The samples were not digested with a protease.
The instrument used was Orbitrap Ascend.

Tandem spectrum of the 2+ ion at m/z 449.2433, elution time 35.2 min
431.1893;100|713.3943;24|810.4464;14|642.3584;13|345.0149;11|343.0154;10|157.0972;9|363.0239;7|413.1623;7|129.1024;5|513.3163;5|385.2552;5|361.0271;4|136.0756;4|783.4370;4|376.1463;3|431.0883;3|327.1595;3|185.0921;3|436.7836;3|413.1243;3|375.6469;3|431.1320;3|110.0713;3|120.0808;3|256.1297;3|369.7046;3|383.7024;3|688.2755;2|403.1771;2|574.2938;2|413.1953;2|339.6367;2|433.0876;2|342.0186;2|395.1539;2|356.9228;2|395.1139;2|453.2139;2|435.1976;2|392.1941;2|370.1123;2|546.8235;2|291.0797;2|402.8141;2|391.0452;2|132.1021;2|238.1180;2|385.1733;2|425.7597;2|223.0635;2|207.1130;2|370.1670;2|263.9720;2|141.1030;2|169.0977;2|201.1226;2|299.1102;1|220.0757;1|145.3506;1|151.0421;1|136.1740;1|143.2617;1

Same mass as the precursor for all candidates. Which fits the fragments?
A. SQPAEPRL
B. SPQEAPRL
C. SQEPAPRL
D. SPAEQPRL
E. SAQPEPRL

Which one? D, SPAEQPRL.

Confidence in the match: firm, 99%
Assignments:
y1+	132.1021
a2+	157.0972
b2+	185.0921
b3-H2O+	238.1180
b3+	256.1297
b4+	385.1733
y3+	385.2552
y4+	513.3163
y5+	642.3584
y6+	713.3943
y7+	810.4464